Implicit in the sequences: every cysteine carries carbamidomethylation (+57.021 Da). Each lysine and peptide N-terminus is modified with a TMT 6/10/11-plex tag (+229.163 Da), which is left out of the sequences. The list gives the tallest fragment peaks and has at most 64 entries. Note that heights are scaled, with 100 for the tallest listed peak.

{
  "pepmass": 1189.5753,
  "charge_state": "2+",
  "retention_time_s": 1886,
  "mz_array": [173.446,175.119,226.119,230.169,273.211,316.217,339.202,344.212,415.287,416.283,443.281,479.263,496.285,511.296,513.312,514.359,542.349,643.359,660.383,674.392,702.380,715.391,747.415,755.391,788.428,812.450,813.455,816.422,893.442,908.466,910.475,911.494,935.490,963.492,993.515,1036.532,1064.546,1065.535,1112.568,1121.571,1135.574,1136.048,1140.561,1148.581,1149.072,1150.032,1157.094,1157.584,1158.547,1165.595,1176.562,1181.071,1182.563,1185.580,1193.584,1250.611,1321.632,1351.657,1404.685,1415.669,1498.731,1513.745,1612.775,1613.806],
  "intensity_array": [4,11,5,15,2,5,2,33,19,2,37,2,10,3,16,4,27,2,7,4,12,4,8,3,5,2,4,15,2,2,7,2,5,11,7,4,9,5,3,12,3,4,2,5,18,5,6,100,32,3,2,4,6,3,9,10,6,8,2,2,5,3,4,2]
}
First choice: NVVCNFTEGAM[Oxidation]YSFPQIR - 99%
Mods: oxidation on M11; Molecular formula: C102[13C]4H161N26[15N]O31S2; Calculated monoisotopic mass: 2377.1398 Da; Share of listed intensity explained: 76%; Bond coverage: 15 of 17; Species: Arabidopsis thaliana
Fragment assignments: y1 +R (175.12) | y4 +PQI (513.31) | y5 +F (660.38) | y6 +S (747.42) | y7 +Y (910.48) | y10 +GAM[Oxidation] (1185.58) | y12 +TE (1415.67) | b1 +N (344.21) | b2 +V (443.28) | b3 +V (542.35) | b4 +C (702.38) | b5 +N (816.42) | b6 +F (963.49) | b7 +T (1064.55) | b8 +E (1193.58) | b9 +G (1250.61) | b10 +A (1321.63) | y4-NH3 (496.29) | y5-NH3 (643.36) | y7-NH3 (893.44) | y8-CH4SO (993.52) | y10-CH4SO (1121.57) | y12-CH4SO (1351.66) | y13-CH4SO (1498.73) | y14-CH4SO (1612.78) | b8-NH3 (1176.56) | b11-CH4SO (1404.69) | a1 (316.22) | a2 (415.29) | a3 (514.36) | a5 (788.43) | parent-CH4SO^2 (1157.58) | parent-NH3^2 (1181.07) | internal PQ (226.12) | internal PQI (339.20) | whole tag (230.17)

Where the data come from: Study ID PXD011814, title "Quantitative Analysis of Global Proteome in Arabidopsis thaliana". Sample origin: Arabidopsis thaliana. Liquid nitrogen grinding, urea lysis, TCA precipitation, trypsin digestion, TMT 6-plex labelling, high pH RP-HPLC into 18 fractions, nanoLC-MS/MS on Q Exactive with EASY-nLC 1000. Cleaved with trypsin. Instrument: Q Exactive; fragmentation: HCD.